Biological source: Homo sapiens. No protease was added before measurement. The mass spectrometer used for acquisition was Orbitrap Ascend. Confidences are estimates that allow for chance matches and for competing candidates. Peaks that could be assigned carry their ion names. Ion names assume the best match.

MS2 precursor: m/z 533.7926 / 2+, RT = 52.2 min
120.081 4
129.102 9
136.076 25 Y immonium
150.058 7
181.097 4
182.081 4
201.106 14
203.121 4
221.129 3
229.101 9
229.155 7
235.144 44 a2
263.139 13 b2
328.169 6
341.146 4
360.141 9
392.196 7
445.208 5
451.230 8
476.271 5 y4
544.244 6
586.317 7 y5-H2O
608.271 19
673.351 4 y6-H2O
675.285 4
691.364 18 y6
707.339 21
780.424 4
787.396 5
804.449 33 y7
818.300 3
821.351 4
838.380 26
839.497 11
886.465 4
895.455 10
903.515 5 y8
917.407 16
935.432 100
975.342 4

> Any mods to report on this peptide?
Negative.

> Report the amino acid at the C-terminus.
L/I, leucine or isoleucine.

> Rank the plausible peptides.
YVISQKESL [99%]
Probably mixed in: MPMVTDNKM/2 at m/z 533.74, with 150.058: y1; 229.101: b2; 360.141: b3; 392.196: y3; 608.271: y5; 675.285: b6; 707.339: y6; 838.380: y7; 935.432: y8